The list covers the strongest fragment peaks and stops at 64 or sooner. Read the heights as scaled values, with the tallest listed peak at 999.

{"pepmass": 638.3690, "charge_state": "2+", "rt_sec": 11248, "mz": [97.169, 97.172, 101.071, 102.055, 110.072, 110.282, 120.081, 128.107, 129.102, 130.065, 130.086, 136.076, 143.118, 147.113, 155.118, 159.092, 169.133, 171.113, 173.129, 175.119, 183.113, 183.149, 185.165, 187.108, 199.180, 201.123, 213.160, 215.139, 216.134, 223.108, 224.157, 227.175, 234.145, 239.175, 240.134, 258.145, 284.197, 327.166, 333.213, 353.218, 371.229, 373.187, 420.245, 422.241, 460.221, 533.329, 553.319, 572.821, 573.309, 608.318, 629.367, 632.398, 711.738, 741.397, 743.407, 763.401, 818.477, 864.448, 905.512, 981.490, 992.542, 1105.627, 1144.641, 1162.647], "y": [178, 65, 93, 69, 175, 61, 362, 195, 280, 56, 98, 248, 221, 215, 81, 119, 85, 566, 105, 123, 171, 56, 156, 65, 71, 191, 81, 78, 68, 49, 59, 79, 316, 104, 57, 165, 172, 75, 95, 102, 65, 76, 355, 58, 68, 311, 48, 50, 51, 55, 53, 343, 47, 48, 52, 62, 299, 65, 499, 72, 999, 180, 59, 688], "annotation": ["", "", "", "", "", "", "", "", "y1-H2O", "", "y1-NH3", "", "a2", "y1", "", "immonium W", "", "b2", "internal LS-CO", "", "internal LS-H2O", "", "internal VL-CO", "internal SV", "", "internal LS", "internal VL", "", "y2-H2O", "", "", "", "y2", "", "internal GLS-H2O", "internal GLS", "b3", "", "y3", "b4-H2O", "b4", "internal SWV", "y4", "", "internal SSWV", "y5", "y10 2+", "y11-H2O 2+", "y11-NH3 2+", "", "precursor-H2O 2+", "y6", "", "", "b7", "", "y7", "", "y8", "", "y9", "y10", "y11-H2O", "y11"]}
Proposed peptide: IGLSSWVLSVSK, very high, 99%
Calculated monoisotopic mass: 1274.7234 Da; Cleavages seen: 11 of 11; Protein: E3 ubiquitin-protein ligase listerin (Ltn1, Q9VW09); Precursor neutral mass: 1274.723 Da; Order not fixed by the main ion series: none

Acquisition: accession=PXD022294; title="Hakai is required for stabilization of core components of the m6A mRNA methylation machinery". Organism: Drosophila melanogaster. Experimental condition: strain: S2R+; material: cells; genotype: control knockdown (lacZ dsRNA). Proteolysis was carried out with trypsin. Precursors were fragmented using HCD; instrument: Q Exactive Plus.